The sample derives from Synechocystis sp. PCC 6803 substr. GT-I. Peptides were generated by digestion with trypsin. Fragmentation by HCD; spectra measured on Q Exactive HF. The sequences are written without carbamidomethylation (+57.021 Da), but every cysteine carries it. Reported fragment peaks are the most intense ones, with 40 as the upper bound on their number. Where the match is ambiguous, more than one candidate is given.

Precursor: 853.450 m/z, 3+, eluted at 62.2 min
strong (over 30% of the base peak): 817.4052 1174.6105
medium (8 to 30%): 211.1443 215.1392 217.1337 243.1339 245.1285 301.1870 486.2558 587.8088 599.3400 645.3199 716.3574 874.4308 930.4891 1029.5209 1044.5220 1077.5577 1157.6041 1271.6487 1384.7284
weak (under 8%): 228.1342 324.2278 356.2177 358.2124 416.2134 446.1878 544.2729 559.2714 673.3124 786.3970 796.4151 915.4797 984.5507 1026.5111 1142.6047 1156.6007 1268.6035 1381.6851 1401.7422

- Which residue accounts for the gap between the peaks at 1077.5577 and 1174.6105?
  Observed 97.0528, residue mass 97.0528, matched to proline (P).

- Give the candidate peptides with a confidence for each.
  1) IELSGVSQTEINLPFITATQDGPK [secure]

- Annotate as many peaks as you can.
  m/z 1174.61: y11
m/z 817.41: y8
m/z 930.49: y9
m/z 245.13: internal PF
m/z 243.13: b2
m/z 716.36: y7
m/z 217.13: internal PF-CO
m/z 645.32: y6
m/z 587.81: y11^2+
m/z 1077.56: y10
m/z 301.19: y3
m/z 599.34: b6
m/z 1044.52: b10
m/z 1271.65: b12
m/z 1157.60: b11
m/z 1384.73: b13
m/z 215.14: a2
m/z 211.14: internal LP
m/z 358.21: internal LPF
m/z 544.27: y5
m/z 228.13: internal IN
m/z 1401.74: y13
m/z 1026.51: b10-H2O
m/z 915.48: b9
m/z 356.22: b3
m/z 1156.60: y11-H2O
m/z 796.42: b8-H2O
m/z 416.21: y4
m/z 446.19: internal SQTE